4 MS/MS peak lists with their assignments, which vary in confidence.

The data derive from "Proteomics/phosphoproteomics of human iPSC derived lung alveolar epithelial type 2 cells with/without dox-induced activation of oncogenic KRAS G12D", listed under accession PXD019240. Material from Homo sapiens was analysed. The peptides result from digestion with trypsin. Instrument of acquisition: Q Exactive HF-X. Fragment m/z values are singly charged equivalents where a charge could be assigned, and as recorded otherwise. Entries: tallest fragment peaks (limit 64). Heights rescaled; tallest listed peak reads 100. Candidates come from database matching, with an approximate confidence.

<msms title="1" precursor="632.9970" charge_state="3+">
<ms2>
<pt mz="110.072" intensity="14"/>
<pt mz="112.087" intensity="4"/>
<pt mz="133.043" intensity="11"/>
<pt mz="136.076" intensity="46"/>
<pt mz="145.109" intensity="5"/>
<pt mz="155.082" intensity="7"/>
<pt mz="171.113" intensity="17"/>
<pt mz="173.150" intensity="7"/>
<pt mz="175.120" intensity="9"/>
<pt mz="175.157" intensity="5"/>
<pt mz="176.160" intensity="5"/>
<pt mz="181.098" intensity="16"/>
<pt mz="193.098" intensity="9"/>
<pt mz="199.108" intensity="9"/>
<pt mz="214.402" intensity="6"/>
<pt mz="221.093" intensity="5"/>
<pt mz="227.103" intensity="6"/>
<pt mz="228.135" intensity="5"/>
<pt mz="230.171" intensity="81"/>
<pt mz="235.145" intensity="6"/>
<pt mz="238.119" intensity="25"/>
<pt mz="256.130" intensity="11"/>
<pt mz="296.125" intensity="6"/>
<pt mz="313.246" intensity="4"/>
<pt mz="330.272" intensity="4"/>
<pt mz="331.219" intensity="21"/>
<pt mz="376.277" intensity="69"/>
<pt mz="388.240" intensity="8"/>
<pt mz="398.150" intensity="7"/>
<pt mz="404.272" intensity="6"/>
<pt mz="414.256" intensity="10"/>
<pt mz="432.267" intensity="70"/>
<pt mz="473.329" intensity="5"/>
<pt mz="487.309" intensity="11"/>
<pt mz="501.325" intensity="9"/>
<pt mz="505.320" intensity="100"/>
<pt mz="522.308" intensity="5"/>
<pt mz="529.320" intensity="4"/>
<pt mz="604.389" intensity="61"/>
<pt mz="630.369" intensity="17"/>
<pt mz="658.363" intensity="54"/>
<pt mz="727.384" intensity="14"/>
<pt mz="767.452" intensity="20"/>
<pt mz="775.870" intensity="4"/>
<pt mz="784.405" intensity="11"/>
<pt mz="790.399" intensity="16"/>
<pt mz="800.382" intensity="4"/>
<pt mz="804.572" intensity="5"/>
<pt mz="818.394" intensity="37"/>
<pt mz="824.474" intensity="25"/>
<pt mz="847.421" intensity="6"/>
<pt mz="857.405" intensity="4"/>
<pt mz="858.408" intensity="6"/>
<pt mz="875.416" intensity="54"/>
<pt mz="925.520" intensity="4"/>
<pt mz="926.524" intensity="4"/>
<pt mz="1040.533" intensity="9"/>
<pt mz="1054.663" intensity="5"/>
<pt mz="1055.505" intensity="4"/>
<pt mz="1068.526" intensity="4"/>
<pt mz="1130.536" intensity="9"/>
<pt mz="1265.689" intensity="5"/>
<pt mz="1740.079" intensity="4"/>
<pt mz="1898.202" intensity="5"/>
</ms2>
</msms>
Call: [TMT6plex]-TTPEC[Carbamidomethyl]GPTGYVEK[TMT6plex]
Certainty: firm
Peaks accounted for: y2 = 505.320, cleaved tag = 230.171, b2 = 432.267, y1 = 376.277, y3 = 604.389, b4 = 658.363, b6 = 875.416, immonium Y = 136.076, b5 = 818.394, internal GPT-H2O = 238.119, y5 = 824.474, b1 = 331.219, y4 = 767.452, internal TP-CO = 171.113, a4 = 630.369, a5 = 790.399, internal TP-H2O = 181.098, y2-H2O = 487.309, immonium C(cam) = 133.043, internal GPT = 256.130, b2-H2O = 414.256, a3 = 501.325, internal TP = 199.108, b9 = 1130.536, internal GY-CO = 193.098, internal GP = 155.082, a2 = 404.272, a6 = 847.421, internal PE = 227.103, internal GY = 221.093, y6 isotope = 926.524, y6 = 925.520, b5-H2O = 800.382, b6-H2O = 857.405, b8-H2O = 1055.505, b3 = 529.320

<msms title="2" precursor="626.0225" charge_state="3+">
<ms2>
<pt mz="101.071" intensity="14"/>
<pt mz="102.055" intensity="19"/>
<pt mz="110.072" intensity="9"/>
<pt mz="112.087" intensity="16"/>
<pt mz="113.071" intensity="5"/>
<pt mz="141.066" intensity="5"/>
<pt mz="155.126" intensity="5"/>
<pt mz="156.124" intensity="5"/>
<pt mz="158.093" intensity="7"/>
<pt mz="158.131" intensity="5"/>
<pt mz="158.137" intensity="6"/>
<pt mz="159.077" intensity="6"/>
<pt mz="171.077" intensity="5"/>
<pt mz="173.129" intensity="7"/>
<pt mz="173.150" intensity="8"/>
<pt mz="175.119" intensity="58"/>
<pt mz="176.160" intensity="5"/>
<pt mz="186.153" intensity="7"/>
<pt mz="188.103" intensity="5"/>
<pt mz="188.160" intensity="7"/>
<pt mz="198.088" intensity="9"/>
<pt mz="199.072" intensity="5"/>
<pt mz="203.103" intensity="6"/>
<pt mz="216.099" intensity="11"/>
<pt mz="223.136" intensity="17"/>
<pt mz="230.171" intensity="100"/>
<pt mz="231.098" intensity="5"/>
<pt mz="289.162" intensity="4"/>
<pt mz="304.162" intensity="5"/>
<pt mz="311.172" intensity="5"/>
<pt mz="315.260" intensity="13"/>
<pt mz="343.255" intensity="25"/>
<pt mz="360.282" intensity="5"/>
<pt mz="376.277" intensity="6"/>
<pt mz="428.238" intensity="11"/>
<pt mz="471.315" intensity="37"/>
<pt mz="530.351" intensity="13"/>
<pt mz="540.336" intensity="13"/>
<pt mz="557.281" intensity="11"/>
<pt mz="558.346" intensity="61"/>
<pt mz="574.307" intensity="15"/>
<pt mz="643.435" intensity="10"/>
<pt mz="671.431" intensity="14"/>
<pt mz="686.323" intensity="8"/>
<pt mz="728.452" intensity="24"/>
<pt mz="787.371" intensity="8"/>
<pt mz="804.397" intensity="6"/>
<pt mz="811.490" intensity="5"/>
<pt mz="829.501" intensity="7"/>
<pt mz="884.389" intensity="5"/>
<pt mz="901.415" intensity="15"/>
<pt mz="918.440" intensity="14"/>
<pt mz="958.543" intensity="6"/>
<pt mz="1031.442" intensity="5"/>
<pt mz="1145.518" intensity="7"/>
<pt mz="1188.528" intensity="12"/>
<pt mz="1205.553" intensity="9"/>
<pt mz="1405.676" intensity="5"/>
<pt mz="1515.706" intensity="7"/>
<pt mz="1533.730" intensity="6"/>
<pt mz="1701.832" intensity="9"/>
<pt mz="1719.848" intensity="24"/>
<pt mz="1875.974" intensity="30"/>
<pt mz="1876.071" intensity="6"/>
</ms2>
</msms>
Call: [TMT6plex]-VQK[TMT6plex]ESQATLEER
Certainty: tentative
Peaks accounted for: cleaved tag = 230.171, y1 = 175.119, immonium E = 102.055, immonium R-NH3 = 112.087, immonium Q = 101.071, y1-NH3 = 158.093, y2 = 304.162

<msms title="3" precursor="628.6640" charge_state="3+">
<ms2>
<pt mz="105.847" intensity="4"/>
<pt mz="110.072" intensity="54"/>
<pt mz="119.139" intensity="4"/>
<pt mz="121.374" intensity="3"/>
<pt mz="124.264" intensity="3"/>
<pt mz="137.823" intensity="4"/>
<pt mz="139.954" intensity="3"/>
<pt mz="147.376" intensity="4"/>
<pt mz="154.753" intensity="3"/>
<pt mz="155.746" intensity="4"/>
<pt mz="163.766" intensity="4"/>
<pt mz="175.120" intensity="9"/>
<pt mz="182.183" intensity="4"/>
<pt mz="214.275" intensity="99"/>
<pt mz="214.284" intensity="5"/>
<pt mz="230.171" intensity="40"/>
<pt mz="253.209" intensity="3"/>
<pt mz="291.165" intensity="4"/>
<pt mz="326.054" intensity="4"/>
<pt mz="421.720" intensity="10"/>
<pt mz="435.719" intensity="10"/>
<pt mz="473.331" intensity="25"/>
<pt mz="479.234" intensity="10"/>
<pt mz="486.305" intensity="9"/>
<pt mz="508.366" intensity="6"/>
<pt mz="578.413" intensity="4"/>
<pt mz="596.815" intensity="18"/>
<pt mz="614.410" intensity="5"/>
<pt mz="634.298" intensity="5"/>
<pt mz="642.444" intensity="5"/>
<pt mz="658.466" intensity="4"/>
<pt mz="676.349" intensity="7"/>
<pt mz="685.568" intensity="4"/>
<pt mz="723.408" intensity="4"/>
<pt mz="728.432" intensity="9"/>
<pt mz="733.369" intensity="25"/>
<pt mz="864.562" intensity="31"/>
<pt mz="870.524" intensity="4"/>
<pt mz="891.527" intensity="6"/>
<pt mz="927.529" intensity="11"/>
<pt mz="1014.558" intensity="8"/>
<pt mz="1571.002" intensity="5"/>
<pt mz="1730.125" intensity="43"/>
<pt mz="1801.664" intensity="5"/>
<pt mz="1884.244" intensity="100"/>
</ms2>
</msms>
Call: [TMT6plex]-NSTGSGHSAQELPTIR
Certainty: good
Peaks accounted for: immonium H = 110.072, cleaved tag = 230.171, b6 = 733.369, y8 = 927.529, b8(2+) = 479.234, b7(2+) = 435.719, y1 = 175.120, y6 = 728.432, y4 = 486.305, y9 = 1014.558, b5 = 676.349, b11-H2O(2+) = 634.298

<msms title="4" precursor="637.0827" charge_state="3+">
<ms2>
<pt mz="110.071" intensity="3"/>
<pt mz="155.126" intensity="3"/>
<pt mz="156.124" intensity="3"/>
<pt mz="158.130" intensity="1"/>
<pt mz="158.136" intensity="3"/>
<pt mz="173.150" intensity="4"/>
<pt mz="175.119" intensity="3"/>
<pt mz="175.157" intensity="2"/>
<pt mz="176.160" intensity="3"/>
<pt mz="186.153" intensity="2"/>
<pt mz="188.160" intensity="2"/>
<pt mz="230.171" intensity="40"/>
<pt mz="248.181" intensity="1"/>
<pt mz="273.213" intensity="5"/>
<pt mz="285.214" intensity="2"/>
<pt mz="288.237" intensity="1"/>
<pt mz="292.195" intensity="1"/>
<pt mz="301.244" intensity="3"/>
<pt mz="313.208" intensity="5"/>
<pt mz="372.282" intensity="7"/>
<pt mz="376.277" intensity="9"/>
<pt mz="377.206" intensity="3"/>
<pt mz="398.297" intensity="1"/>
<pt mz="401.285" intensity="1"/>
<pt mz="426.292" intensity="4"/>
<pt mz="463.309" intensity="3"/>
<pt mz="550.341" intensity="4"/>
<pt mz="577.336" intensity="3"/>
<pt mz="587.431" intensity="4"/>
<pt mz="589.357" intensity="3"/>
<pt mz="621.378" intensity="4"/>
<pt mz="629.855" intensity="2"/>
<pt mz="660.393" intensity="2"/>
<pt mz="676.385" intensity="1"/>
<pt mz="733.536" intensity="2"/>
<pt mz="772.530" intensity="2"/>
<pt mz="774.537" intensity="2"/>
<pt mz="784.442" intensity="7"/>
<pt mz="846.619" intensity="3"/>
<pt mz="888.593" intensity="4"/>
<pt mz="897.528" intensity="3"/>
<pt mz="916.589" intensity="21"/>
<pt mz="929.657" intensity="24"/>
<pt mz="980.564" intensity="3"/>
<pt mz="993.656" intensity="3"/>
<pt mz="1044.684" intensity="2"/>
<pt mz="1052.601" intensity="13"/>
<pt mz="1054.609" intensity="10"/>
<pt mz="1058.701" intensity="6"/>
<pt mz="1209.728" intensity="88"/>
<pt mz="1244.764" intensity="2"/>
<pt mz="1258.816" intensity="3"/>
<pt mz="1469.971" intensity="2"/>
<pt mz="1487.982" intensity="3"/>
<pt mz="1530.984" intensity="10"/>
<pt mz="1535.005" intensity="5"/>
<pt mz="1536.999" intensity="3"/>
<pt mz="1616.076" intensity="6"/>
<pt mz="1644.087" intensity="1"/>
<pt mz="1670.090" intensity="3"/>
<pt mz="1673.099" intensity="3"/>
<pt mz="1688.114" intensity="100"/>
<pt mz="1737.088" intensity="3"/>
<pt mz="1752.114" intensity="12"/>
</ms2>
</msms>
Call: [TMT6plex]-K[TMT6plex]TLDM[Oxidation]IK[TMT6plex]K[TMT6plex]
Certainty: good
Peaks accounted for: cleaved tag = 230.171, y4-CH4SO = 929.657, b4 = 916.589, y1 = 376.277, b1 = 587.431, a4 = 888.593, y7-CH4SO = 1258.816, y4 = 993.656, y3 = 846.619, b7-CH4SO = 1469.971, y2 = 733.536, y5-CH4SO = 1044.684, b3(2+) = 401.285